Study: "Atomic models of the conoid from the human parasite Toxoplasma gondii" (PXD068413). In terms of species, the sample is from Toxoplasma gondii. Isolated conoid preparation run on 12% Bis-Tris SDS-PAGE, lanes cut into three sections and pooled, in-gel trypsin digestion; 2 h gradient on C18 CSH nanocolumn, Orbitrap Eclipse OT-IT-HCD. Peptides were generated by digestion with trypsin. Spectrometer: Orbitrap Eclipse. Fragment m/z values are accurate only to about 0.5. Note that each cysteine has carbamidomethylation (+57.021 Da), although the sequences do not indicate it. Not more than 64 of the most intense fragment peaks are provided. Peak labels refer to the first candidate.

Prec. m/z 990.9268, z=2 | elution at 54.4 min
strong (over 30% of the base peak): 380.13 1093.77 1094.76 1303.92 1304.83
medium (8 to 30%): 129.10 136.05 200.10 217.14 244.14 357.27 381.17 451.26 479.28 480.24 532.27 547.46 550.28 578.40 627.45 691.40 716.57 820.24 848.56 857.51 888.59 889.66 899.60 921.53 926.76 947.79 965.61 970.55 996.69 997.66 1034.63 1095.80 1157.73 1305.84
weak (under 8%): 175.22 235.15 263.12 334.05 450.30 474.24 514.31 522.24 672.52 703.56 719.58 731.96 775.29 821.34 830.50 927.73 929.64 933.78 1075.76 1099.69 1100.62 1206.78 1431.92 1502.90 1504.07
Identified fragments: y(1) at 175.22; b(2) at 244.14; y(3) at 450.30; y(4) at 578.40; b(7)-17 at 672.52; y(5) at 691.40; y(6) at 820.24; y(6) iso1 at 821.34; y(7) at 921.53; y(16)^2 at 933.78; y(8) at 1034.63
Leading candidate: DQGDGDTEELTELQQM(+15.99)R (strong)
Molecular formula: C77H125N23O36S
Calculated monoisotopic mass: 1979.8378 Da
Error: +0.6 ppm
Matched intensity: 11%
Bond coverage: 9 of 16
From protein: Uncharacterized protein (TGME49_220370, S8F8Q9)
Protein positions: 1144-1160
Neutral mass: 1979.839 Da